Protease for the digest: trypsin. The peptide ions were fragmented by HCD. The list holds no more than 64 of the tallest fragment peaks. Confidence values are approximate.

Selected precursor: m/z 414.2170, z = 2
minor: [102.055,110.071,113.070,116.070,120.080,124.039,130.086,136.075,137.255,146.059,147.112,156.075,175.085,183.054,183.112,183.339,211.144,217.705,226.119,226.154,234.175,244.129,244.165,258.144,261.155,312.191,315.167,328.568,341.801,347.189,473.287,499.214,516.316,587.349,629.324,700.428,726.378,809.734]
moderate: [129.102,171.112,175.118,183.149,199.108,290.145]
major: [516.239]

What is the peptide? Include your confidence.
TPIPEDR
Confidence in the match: 0.99
Not ruled out: none

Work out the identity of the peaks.
175.12 -> y1, 290.15 -> y2, 516.24 -> y4, 629.32 -> y5, 315.17 -> y5(2+), 726.38 -> y6, 199.11 -> b2, 312.19 -> b3, 499.21 -> y4-NH3, 171.11 -> a2, 183.15 -> int PI-CO, 211.14 -> int PI, 102.06 -> imm. E